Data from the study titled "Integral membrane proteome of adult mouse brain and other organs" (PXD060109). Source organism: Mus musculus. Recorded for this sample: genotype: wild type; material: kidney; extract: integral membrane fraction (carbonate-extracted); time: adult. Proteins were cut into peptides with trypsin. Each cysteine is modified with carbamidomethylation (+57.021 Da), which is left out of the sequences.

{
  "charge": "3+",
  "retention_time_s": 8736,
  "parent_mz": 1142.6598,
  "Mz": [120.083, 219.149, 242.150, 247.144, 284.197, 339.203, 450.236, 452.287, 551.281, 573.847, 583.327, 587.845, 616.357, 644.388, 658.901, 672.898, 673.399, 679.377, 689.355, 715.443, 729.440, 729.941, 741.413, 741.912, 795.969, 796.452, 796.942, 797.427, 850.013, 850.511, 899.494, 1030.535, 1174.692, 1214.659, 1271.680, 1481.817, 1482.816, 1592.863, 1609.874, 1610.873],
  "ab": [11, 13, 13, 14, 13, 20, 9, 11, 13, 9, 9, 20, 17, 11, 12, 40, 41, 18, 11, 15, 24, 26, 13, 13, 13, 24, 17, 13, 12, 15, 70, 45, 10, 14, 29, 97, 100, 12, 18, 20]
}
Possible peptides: {"VFPPNLEKPTLAIIGLIQPLGAIMPISELQGR": 0.90}
PTMs: none | Elemental formula: C159H265N39O42S | Precursor error: +1.6 ppm | From protein: Flavin-containing monooxygenase 5 (Fmo5, P97872) | Taxon: Mus musculus | Residues the ladder does not order: V1-F2, P3-E7, K8-G15, P19-L20, A22-I23, P25-I26, S27-R32
Explained peaks:
mz,ion
120.083,imm(F)
219.149,a(2)
242.150,internal-IQ
247.144,b(2)
284.197,internal-IIG
339.203,internal-IQP
452.287,internal-LIQP
551.281,internal-PPNLE
583.327,internal-PLGAIM
679.377,internal-PPNLEK
689.355,y(6)
741.413,y(14)(2+)
741.912,y(14)(2+) 13C
795.969,b(15)(2+)
797.427,b(7)
899.494,y(8)
1030.535,y(9)
1214.659,y(11)
1271.680,y(12)
1481.817,y(14)
1482.816,y(14) 13C
1592.863,y(15)-17
1609.874,y(15)
1610.873,y(15) 13C